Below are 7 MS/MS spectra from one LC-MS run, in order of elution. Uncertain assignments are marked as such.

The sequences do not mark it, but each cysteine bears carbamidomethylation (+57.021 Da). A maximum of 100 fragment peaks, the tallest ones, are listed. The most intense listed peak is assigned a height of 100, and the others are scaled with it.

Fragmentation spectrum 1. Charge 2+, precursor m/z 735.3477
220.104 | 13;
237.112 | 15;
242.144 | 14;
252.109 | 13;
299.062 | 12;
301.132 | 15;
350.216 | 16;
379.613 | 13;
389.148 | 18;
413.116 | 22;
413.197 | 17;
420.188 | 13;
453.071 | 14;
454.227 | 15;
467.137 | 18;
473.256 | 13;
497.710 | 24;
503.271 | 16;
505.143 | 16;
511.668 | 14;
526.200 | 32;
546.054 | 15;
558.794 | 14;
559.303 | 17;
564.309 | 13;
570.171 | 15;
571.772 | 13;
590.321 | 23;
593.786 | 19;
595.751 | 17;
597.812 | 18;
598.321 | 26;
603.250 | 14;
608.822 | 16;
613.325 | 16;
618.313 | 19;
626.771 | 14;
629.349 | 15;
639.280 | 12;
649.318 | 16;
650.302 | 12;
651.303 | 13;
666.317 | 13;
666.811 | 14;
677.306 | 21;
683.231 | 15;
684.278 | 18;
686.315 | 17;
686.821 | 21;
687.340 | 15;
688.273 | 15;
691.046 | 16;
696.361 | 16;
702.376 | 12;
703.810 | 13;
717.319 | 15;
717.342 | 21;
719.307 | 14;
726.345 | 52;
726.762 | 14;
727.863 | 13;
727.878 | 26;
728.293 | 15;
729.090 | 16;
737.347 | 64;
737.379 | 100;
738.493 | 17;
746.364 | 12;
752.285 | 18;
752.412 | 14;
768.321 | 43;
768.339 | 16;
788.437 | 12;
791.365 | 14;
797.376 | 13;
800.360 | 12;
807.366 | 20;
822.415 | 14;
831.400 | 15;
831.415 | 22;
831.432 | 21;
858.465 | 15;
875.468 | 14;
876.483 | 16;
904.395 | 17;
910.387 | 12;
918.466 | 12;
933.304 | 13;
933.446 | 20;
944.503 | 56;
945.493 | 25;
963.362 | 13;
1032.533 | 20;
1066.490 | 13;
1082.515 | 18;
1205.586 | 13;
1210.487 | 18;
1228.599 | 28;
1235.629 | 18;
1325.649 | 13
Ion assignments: y7 702.38, y8 831.42, y9 944.50, b3 413.12, b4 526.20, b5 639.28, b6 768.34, b7++ 420.19, y6-H2O 613.33, precursor-H2O++ 726.35
Plausible peptides:
1) CDHLIEAQLGGEK	50%

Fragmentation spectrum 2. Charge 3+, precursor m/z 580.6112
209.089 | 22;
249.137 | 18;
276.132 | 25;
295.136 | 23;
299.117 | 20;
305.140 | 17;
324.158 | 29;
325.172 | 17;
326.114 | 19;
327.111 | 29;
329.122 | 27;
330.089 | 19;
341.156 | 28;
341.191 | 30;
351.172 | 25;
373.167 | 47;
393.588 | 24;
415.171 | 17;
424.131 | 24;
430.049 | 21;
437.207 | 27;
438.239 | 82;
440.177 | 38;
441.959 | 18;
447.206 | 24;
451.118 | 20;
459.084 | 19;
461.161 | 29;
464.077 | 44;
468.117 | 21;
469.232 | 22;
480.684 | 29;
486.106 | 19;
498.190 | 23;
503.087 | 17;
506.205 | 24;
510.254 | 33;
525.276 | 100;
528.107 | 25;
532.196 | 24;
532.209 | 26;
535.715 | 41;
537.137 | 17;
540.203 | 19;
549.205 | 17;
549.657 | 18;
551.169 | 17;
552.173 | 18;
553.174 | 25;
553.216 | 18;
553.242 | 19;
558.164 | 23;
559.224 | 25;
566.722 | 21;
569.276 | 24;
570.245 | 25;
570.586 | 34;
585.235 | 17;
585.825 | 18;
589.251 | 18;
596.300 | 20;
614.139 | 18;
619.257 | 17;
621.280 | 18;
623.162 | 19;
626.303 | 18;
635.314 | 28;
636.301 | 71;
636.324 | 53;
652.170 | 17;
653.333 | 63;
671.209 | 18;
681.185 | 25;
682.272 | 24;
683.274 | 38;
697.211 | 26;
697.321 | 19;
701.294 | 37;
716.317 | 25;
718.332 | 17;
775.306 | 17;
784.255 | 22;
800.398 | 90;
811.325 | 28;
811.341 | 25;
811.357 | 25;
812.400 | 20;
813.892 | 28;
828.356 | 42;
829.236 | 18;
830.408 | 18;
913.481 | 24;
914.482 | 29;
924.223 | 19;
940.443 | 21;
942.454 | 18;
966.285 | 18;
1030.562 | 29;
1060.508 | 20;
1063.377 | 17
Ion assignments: y3 341.19, y4 438.24, y5 525.28, y6 653.33, y7 800.40, y8 913.48, b8 940.44, y3-NH3 324.16, y6-H2O 635.31, y6-NH3 636.30, b2-NH3 209.09, b6-NH3 682.27, b6-H2O++ 341.16
Plausible peptides:
1) D(-h2o)KPDNFQLFQSPHGK	15%
2) DKPD(-h2o)NFQLFQSPHGK	10%
Too few site-determining ions to place the modification firmly.

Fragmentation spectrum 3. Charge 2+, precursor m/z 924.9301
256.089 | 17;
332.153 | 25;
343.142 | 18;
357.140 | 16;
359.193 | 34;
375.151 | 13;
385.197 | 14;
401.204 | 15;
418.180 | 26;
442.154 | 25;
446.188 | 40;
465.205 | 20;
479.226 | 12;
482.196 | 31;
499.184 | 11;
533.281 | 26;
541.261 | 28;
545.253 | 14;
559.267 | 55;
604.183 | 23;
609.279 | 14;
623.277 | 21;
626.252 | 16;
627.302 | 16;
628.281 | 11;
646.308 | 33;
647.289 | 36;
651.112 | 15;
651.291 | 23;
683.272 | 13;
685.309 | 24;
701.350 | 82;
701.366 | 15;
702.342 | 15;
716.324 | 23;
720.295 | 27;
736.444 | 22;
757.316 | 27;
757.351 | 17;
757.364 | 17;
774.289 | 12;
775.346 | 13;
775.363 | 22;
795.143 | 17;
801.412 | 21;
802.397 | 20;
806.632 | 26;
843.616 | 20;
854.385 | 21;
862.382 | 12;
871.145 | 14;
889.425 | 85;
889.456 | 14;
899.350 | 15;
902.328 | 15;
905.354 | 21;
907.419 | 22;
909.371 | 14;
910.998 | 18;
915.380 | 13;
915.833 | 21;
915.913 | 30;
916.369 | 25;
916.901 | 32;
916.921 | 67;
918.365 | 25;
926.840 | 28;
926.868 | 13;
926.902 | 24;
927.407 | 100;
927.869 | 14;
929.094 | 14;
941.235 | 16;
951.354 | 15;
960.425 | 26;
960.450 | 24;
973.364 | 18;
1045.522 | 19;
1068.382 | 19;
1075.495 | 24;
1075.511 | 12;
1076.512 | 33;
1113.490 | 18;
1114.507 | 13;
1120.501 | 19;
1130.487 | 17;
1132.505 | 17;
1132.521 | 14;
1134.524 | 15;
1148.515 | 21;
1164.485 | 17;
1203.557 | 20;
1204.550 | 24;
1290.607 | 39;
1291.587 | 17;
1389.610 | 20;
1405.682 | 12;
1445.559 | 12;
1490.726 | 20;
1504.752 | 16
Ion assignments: y7 701.35, y8 802.40, y9 889.43, y10 1075.51, y11 1203.56, y12 1290.61, y13++ 702.34, y14 1504.75, b5 446.19, b6 559.27, b7 646.31, b9 960.45, b11 1148.52, b14 1389.61, b3-H2O 256.09, b6-H2O 541.26, b7-H2O 628.28, b8-NH3 757.35, b11-H2O 1130.49, precursor-H2O++ 915.91, y11 iso1 1204.55
Plausible peptides:
1) GSEATLSQWSTPGSTPSR	99%
Calculated monoisotopic mass: 1847.8650 Da; Explained intensity: 28%; Bond coverage: 9 of 17; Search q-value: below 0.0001

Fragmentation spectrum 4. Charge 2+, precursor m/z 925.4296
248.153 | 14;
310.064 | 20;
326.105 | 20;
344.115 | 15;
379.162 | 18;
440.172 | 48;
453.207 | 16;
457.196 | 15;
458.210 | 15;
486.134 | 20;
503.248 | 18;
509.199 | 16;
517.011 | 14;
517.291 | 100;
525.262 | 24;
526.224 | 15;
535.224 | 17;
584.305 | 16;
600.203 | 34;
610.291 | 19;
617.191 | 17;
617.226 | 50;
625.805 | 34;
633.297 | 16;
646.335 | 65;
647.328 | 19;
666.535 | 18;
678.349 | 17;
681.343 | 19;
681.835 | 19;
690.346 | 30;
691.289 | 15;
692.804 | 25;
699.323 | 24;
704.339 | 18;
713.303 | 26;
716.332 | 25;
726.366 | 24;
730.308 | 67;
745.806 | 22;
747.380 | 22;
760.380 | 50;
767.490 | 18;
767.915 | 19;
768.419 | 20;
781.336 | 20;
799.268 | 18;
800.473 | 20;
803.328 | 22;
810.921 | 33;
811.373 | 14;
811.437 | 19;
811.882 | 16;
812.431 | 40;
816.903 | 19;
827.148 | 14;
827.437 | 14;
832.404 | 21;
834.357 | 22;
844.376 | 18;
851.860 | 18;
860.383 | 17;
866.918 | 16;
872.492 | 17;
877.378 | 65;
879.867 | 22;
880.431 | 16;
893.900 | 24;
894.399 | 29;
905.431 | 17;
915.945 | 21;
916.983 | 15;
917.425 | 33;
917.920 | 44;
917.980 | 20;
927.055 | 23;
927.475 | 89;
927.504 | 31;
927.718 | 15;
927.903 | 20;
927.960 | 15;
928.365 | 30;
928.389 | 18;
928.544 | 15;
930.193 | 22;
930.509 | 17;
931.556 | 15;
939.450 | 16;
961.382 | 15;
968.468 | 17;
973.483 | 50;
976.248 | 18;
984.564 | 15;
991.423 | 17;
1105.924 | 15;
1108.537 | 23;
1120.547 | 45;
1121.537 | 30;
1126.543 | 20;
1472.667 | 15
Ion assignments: y2 248.15, y5 517.29, y6 646.34, y7 760.38, y9 973.48, y10 1120.55, y14++ 811.37, b4 457.20, b5 617.23, b6 730.31, b7 877.38, b8 991.42, y15-NH3++ 860.38, b4-NH3 440.17, b5-NH3 600.20, internal-N(deam)NN 344.12, internal-NCIF 535.22, y14++ iso1 811.88
Plausible peptides:
1) IN(deam)NNCIFNVNEPATTK	85%
2) INN(deam)NCIFNVNEPATTK	10%
Too few site-determining ions to place the modification firmly.
Calculated monoisotopic mass: 1848.8676 Da; Explained intensity: 29%; Bond coverage: 10 of 15; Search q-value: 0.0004

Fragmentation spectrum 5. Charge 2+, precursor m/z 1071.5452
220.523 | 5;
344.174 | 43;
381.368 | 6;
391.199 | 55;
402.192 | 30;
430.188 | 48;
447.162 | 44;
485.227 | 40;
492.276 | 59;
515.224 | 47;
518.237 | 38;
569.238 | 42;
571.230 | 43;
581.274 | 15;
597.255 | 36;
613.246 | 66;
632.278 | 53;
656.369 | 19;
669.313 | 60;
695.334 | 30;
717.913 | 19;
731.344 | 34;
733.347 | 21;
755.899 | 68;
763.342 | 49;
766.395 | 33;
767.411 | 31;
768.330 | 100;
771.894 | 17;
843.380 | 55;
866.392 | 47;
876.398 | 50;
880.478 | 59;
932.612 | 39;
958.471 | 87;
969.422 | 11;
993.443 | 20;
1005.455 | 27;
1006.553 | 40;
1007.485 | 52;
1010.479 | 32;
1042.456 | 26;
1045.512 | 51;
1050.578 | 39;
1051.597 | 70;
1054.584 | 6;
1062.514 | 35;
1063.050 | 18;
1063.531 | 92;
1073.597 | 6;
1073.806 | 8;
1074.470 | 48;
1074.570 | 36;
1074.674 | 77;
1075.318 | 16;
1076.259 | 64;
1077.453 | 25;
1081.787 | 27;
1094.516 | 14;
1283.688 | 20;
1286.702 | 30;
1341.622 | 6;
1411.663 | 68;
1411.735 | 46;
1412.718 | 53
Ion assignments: y4 492.28, y6 766.40, y11 1283.69, y12 1411.74, y13++ 755.90, b4 430.19, b6 632.28, b7 731.34, b9-NH3 1005.46, a4 402.19, precursor-H2O++ 1062.51
Plausible peptides:
1) LDNSTTVQYAGLLHHLTMK	50%

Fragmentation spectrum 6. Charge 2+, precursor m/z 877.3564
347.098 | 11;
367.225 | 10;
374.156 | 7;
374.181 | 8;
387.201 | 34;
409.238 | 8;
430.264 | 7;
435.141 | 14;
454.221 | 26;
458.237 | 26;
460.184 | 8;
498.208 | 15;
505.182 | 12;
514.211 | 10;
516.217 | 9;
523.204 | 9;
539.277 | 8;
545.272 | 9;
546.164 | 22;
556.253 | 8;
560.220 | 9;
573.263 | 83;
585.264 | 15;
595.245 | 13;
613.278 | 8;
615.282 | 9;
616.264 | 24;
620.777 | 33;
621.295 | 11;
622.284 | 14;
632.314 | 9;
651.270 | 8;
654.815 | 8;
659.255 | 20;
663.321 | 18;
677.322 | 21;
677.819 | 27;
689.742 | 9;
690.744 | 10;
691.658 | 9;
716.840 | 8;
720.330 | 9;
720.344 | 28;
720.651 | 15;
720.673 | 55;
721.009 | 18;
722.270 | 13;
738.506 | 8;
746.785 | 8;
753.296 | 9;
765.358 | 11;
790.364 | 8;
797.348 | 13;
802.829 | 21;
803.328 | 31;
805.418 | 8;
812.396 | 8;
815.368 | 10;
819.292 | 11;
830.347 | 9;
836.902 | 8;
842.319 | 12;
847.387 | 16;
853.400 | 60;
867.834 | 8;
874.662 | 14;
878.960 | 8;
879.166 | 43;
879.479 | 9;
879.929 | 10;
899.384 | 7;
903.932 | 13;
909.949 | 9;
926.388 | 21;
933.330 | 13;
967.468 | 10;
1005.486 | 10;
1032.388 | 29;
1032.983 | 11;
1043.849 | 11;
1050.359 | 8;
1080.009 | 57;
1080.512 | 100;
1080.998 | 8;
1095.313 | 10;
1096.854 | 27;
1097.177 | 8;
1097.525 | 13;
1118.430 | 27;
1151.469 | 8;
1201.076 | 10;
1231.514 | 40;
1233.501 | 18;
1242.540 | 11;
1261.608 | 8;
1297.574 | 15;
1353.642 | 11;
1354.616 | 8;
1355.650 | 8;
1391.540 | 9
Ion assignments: b3 387.20, b4 458.24, b5 573.26, b7 830.35, b9 1118.43, b10 1231.51, b11 1391.54, y4-H2O 505.18, a5 545.27
Plausible peptides:
1) ILCADPCCQICNVM	90%
Calculated monoisotopic mass: 1752.7126 Da; Explained intensity: 15%; Bond coverage: 7 of 13; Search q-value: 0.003

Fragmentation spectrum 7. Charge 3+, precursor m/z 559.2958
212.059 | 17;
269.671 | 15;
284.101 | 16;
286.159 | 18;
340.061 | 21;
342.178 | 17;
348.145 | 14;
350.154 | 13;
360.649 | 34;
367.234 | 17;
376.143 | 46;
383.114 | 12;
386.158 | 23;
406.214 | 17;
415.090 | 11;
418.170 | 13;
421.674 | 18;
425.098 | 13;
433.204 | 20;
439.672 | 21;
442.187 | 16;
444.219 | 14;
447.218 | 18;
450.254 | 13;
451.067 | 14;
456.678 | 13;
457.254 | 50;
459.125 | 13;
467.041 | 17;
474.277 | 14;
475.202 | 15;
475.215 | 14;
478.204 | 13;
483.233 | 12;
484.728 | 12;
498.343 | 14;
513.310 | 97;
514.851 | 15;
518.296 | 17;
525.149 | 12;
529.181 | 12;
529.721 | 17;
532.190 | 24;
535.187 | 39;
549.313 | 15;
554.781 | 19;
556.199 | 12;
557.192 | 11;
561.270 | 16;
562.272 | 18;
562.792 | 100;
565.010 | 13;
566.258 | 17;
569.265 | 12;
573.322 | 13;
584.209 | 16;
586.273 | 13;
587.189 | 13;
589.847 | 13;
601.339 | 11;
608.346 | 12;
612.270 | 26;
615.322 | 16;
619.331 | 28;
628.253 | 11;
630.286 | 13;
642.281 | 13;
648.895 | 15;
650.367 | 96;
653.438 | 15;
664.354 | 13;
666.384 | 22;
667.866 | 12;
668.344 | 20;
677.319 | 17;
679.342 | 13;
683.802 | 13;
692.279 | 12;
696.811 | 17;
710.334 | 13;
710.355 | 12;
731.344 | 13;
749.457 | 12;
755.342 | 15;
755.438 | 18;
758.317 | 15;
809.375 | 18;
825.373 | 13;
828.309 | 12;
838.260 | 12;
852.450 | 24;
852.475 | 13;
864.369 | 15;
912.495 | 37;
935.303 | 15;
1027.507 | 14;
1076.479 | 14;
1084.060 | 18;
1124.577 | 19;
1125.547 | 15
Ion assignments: y4 513.31, y5 650.37, y7 912.50, y9 1124.58, y9++ 562.79, y10++ 619.33, y11++ 667.87, b3 342.18, internal-PDYV 475.22, internal-PDYVH 612.27
Plausible peptides:
1) NNLPLPDYVHPQLR	90%
Calculated monoisotopic mass: 1674.8842 Da; Explained intensity: 23%; Bond coverage: 6 of 13; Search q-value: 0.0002

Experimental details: The protein sample was treated with trypsin for digestion. Acquisition instrument: timsTOF Pro.